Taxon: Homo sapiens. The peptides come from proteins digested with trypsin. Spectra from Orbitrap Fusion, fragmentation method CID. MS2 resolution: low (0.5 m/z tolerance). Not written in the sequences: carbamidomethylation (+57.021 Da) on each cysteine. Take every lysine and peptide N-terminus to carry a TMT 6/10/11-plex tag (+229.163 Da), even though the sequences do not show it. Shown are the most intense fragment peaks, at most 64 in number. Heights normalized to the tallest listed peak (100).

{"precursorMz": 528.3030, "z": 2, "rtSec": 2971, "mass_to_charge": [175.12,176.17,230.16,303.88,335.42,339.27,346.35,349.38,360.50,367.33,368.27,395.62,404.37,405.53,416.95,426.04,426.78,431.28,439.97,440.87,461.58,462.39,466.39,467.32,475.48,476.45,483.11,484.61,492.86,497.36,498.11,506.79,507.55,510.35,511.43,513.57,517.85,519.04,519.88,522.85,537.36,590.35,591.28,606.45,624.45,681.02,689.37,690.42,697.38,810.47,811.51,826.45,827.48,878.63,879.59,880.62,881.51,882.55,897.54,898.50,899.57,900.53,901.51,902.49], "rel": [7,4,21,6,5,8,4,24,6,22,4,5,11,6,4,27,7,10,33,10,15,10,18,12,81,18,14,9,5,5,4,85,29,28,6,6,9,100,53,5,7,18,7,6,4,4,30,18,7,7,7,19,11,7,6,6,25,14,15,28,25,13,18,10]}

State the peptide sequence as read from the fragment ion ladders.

The precursor, m/z 528.3030 with charge state 2+, has neutral mass 1054.591 Da.

y series, C-terminal end first, starting from the mass of water plus a proton (19.018):
y1 175.12: +156.10 = R
y 590.35: +415.23 = a gap, left open
y 689.37: +99.02 = V
Subtracting the last y ion from MH+: 366.23 = H with the terminal +229.16

b ladder, read from the N-terminal end, beginning with a proton (1.007):
b1 367.33: +366.32 = H with the terminal +229.16
b2 466.39: +99.06 = V
b3 537.36: +70.97 = A
b4 697.38: +160.02 = C(+57.02)
b5 810.47: +113.09 = L/I
b6 881.51: +71.04 = A
Between the last b ion and the whole peptide (MH+ - H2O): 156.08 = R

So the match is HVACLAR, and its mass works out to 1054.591 Da. Caveat: nothing in these steps tells L from I.

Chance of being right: 0.98
Assigned peaks:
y1	175.12
y5	590.35
y6	689.37
b1	367.33
b2	466.39
b3	537.36
b4	697.38
b4(2+)	349.38
b5	810.47
b6	881.51
a1	339.27
precursor-18(2+)	519.04
b1 isotope	368.27
y5 isotope	591.28
b6 isotope	882.55